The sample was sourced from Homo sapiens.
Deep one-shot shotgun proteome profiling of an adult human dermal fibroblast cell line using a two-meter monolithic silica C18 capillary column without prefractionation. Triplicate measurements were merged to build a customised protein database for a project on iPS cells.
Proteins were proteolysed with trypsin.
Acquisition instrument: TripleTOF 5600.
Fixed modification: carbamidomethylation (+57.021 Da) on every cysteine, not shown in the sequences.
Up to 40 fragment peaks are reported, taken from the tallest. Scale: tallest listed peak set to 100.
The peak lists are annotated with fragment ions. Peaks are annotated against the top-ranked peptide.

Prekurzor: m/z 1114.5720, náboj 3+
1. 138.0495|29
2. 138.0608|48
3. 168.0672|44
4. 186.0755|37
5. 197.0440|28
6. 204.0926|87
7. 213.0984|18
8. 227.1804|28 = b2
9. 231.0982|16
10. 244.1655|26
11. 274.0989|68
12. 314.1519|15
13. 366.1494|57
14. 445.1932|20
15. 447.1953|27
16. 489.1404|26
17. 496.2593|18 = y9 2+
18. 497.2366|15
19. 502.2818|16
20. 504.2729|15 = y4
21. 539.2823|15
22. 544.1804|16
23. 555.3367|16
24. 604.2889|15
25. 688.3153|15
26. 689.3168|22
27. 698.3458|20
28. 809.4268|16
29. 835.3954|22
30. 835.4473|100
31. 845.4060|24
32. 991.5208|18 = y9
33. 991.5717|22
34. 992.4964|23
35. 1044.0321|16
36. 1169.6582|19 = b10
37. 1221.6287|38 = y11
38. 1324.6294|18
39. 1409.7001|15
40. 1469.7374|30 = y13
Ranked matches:
1. LLIAQEPLYQCLVTTETFETGVPFSDLEK	60%